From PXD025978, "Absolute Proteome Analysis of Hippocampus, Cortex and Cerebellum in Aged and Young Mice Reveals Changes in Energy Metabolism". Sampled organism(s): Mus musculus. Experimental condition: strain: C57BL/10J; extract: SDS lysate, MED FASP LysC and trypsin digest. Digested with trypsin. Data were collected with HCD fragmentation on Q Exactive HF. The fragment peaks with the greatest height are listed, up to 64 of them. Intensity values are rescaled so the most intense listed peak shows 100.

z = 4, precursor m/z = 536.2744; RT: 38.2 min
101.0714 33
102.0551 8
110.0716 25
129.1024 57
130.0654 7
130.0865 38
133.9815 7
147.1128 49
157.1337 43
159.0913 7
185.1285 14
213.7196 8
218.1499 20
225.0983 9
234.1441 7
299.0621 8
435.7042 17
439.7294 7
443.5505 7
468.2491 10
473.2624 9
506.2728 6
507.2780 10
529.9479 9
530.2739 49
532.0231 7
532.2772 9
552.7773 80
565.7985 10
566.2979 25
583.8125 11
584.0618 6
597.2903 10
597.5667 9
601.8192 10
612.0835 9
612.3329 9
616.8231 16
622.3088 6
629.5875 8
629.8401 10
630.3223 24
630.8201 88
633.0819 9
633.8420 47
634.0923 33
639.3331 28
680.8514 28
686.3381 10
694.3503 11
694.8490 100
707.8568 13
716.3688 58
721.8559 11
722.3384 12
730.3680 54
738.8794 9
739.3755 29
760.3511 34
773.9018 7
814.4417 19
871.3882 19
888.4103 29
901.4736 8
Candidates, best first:
1. TSRALVADSHPESERISMR, 0.90
Mods: none; Elemental formula: C87H148N30O31S; Theoretical neutral mass: 2141.0647 Da; Bond coverage: 6 of 18; Species: Mus musculus; Precursor neutral mass: 2141.068 Da; Order taken from the database: T1-A7, P11-E12, S13-R15, I16-R19
Interpreted peaks: [(552.7773, "y9^2+"), (110.0716, "Imm-H"), (814.4417, "b8"), (722.3384, "y12^2+"), (901.4736, "b9"), (102.0551, "Imm-E"), (439.7294, "y7^2+"), (443.5505, "y11^3+"), (506.2728, "y4")]